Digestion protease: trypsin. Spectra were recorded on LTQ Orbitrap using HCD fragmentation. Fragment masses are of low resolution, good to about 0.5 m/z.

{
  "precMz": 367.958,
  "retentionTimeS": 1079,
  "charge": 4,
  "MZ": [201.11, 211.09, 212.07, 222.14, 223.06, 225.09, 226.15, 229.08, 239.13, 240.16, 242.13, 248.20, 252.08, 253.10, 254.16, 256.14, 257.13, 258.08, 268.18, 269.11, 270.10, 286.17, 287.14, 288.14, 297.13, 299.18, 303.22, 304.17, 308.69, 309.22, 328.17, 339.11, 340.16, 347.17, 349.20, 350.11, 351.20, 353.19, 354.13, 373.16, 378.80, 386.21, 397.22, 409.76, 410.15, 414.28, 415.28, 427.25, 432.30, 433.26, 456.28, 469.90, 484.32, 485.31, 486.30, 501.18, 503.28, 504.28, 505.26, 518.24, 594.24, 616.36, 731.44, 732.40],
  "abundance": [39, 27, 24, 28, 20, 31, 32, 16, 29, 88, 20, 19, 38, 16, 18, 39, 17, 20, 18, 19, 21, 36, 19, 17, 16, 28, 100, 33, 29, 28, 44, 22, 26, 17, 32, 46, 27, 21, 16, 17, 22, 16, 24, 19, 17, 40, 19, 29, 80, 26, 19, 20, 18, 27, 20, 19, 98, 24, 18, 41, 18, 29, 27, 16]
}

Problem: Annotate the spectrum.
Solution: 303.22: y2; 432.30: y3; 503.28: y4; 616.36: y5; 731.44: y6; 225.09: b2; 353.19: b3; 427.25: b7++; 485.31: y4-H2O; 433.26: y3 M+1; 504.28: y4 M+1; 732.40: y6 M+1

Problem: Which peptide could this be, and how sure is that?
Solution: [Gln->pyro-Glu]-QLQKEKDLAEKR (99%)

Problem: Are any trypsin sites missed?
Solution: After K4, K6 and K11; 3 in total.

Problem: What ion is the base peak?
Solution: The peak at m/z 303.22 is the ion y2, which here means the last 2 residues (KR), charge 1+.

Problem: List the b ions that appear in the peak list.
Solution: b2, b3 and b7.

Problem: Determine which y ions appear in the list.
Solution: y2, y3, y4, y5 and y6.